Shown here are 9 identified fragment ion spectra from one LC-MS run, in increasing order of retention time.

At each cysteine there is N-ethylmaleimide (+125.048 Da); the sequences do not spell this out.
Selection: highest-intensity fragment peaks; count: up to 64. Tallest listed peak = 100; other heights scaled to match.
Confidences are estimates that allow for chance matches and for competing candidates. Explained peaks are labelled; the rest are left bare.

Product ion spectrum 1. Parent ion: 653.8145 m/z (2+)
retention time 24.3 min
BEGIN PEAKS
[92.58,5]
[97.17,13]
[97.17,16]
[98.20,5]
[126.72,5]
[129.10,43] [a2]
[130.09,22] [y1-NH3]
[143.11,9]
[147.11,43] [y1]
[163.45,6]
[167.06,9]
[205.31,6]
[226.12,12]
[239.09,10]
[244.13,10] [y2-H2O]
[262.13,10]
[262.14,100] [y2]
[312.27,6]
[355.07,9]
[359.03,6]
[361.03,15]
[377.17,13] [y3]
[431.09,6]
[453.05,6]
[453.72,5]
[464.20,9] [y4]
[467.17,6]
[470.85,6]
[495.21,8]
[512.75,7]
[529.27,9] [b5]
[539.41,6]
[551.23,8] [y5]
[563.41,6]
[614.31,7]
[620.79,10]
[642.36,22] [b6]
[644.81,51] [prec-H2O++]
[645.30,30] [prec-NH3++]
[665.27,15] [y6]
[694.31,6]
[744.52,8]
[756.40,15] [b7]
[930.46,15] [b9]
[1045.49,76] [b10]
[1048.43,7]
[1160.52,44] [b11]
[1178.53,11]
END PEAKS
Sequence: VGRDTINSSDDK
Probability: 99%
Share of listed intensity explained: 68%
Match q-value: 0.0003
Source protein: Vinculin (Vinc, O46037)
Observed mass: 1305.614 Da

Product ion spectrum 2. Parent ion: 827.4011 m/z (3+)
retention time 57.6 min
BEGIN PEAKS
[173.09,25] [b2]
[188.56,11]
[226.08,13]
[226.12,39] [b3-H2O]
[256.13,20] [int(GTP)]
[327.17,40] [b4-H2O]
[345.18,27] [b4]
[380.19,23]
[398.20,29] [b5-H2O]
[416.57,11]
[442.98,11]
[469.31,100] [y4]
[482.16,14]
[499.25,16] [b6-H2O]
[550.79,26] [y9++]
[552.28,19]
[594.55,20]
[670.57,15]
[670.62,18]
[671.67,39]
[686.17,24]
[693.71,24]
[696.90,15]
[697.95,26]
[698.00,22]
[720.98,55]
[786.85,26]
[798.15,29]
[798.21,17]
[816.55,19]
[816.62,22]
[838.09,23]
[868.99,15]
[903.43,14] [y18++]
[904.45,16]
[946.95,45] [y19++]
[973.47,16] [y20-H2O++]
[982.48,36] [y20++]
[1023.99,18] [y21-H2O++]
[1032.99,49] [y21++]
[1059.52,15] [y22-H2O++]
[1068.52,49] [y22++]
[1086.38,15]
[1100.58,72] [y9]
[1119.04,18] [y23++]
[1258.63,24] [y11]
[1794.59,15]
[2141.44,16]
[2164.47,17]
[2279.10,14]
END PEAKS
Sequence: ATATATASTSSGGSAGTPDQYQPPKK
Probability: 90%
Share of listed intensity explained: 53%
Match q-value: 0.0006
Observed mass: 2479.181 Da

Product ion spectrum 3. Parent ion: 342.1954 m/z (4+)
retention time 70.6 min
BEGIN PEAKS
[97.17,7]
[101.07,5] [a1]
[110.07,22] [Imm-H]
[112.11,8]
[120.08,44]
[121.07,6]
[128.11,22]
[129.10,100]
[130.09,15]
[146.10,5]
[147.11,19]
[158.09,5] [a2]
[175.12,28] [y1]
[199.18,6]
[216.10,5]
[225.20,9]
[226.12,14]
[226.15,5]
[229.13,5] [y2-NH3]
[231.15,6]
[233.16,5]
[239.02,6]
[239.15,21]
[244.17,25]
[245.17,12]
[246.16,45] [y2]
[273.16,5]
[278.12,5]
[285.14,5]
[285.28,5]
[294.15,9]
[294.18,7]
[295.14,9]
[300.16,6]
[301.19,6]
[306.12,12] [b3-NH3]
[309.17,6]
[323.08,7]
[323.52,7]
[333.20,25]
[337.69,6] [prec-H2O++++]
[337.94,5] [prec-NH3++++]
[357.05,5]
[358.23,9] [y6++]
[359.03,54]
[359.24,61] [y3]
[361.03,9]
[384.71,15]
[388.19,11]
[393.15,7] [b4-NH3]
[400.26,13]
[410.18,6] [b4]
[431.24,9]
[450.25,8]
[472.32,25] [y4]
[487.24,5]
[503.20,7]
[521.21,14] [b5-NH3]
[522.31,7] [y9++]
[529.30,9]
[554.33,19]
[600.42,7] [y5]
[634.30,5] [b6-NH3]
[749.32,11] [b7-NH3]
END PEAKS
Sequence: QGHSQLDKIIAR
Probability: 99%
Share of listed intensity explained: 32%
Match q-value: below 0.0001
Source protein: Karst, isoform E (kst, A8JNJ6)
Observed mass: 1364.752 Da

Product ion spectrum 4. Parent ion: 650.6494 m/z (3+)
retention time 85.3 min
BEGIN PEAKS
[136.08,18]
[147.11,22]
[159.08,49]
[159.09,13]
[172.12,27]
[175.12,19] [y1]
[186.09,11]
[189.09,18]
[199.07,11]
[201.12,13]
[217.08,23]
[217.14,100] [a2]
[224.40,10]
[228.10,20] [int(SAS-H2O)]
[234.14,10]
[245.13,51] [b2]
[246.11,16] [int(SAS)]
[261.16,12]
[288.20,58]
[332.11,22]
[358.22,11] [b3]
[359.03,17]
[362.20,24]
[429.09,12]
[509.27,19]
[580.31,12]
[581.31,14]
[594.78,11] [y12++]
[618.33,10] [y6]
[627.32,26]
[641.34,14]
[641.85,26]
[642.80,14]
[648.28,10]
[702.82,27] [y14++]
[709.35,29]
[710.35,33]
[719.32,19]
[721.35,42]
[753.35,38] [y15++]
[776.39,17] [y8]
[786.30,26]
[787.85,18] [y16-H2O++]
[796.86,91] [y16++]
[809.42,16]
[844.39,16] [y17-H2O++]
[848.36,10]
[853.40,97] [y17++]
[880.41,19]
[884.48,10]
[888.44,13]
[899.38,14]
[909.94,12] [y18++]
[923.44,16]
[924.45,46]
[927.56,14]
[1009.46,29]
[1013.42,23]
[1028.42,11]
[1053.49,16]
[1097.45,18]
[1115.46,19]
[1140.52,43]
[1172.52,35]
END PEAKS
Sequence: MLLSTSESSTHSASEVAGR
Probability: 90%
Share of listed intensity explained: 36%
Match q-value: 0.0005
Observed mass: 1948.926 Da
Probably co-isolated: KYEFNESDLR (2+), giving y2 288.20, y7 880.41, y8 1009.46, b8 1013.42, y9 1172.52

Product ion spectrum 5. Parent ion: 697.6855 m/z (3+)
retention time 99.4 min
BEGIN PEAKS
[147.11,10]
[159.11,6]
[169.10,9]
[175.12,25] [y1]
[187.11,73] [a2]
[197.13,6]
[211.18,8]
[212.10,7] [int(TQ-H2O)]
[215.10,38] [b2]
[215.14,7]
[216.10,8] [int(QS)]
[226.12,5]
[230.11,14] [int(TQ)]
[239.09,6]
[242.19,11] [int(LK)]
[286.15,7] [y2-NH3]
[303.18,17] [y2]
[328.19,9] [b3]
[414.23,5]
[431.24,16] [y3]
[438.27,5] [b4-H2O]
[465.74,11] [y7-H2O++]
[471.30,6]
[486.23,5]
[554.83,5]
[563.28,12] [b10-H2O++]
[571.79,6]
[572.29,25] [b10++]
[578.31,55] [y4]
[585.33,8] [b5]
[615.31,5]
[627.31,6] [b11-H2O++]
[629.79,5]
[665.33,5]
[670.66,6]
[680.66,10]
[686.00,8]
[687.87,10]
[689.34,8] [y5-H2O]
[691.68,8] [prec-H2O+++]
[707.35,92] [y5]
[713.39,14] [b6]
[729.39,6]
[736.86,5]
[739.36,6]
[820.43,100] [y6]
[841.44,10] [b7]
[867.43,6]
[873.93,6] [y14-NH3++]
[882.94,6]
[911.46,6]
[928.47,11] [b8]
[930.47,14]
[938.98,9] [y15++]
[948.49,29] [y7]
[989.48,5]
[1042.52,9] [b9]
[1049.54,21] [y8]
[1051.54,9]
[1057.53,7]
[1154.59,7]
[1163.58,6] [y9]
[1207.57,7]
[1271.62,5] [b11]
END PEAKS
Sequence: DVLKEQQSNTQLEFQQR
Probability: 99%
Share of listed intensity explained: 76%
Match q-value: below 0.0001
Observed mass: 2090.035 Da

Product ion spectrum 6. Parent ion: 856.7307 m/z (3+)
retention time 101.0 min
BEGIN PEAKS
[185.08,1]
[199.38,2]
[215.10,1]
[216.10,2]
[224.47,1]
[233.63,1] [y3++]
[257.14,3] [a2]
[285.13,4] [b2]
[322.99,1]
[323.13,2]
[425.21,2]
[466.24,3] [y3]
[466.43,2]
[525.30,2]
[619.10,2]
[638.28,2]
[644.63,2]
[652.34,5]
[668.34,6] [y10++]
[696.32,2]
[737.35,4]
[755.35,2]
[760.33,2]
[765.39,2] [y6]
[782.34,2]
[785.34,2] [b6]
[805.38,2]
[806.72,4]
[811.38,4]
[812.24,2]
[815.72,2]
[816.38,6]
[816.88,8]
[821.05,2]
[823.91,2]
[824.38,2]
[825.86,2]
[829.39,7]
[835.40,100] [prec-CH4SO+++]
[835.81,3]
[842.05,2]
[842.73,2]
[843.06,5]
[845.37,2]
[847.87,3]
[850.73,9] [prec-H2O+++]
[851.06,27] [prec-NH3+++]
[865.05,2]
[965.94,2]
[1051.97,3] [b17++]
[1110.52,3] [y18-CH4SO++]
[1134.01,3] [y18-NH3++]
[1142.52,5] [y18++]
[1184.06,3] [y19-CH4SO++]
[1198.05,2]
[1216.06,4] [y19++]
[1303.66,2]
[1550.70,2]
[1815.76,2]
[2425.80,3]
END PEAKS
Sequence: HFEELEATM[Oxidation]EREREGLEYQR
Probability: 90%
Share of listed intensity explained: 61%
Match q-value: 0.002
Source protein: Brahma associated protein 155 kDa (mor, Q9VF03)
Observed mass: 2567.170 Da

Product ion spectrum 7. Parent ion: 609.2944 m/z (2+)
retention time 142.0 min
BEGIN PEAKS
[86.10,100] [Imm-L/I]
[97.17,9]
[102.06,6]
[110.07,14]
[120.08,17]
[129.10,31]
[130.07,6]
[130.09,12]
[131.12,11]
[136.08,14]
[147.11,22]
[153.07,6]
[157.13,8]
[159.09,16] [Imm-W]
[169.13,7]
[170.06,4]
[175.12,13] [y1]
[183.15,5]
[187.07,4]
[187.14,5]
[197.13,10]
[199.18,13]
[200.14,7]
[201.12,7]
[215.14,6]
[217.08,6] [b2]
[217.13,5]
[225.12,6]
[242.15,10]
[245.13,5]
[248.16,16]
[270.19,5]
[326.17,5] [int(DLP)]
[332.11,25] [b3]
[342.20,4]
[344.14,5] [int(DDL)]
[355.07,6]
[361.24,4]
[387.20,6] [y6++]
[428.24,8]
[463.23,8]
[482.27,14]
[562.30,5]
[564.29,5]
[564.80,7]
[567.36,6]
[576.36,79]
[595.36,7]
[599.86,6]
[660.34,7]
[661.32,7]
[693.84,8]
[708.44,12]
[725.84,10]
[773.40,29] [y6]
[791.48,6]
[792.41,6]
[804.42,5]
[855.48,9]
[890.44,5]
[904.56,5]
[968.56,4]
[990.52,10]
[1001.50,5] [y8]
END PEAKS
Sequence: TDDLPLDWSR
Probability: 90%
Share of listed intensity explained: 29%
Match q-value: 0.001
Source protein: Nucleolar pre-ribosomal-associated protein 1 (Dmel\CG12499, Q9VD07)
Observed mass: 1216.574 Da
Probably co-isolated: LQLDDIHSVEIVGGSSR (3+), giving b2 242.15, y5 463.23, y6 562.30, y8 804.42, y10 990.52

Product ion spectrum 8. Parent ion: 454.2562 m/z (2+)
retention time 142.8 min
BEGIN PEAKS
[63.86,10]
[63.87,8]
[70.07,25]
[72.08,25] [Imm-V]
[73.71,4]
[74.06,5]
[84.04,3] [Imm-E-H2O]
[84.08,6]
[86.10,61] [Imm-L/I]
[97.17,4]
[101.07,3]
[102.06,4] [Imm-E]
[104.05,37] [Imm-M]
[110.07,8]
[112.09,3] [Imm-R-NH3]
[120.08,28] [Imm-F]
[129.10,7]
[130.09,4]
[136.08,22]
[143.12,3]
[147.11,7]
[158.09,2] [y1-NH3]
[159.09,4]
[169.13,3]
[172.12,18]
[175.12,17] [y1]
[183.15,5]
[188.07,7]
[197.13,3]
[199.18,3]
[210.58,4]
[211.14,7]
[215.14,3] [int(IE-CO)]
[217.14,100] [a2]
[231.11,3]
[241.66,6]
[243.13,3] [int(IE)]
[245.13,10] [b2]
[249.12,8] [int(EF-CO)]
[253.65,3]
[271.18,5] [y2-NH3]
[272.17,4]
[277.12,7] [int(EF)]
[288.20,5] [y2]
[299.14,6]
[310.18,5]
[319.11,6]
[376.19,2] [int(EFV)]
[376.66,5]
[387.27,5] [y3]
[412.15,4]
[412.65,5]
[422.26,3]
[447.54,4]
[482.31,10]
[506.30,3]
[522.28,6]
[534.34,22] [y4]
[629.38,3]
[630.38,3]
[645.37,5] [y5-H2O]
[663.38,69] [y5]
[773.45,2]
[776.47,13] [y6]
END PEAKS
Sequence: MIEFVIR
Probability: 99%
Share of listed intensity explained: 64%
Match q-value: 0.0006
Source protein: LD23810p (CG9346, Q7K0X5)
Observed mass: 906.498 Da

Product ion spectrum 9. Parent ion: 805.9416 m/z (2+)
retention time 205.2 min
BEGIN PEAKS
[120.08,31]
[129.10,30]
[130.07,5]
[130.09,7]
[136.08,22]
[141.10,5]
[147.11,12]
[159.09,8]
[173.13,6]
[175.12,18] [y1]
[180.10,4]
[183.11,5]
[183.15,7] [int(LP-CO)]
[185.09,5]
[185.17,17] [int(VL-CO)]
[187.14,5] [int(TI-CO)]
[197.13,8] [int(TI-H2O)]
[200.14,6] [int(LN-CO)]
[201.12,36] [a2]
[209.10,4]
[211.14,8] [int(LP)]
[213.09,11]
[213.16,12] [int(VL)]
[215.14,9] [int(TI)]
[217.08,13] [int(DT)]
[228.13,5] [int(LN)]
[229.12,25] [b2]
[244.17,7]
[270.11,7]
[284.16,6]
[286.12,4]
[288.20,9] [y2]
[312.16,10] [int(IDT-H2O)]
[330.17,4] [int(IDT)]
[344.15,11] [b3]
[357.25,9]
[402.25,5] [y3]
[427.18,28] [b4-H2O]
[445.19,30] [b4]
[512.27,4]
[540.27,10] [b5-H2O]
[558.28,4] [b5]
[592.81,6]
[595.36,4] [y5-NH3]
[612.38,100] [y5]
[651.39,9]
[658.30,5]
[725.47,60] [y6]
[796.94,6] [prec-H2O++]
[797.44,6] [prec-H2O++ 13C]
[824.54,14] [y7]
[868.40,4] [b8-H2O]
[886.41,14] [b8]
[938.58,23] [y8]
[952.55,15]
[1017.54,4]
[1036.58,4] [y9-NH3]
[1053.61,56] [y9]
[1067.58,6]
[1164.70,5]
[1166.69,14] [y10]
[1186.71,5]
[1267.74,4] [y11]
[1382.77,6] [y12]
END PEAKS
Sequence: DIDTIDNVLPLNIR
Probability: 99%
Share of listed intensity explained: 71%
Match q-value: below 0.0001
Source protein: Multidrug resistance protein 1 (MRP1, H8YF98)
Observed mass: 1609.869 Da

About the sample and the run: Sample species: Drosophila melanogaster. Sample conditions: strain: S2R+; material: cells; genotype: control knockdown (lacZ dsRNA). Protease used: trypsin. Fragmentation: HCD; instrument: Q Exactive Plus.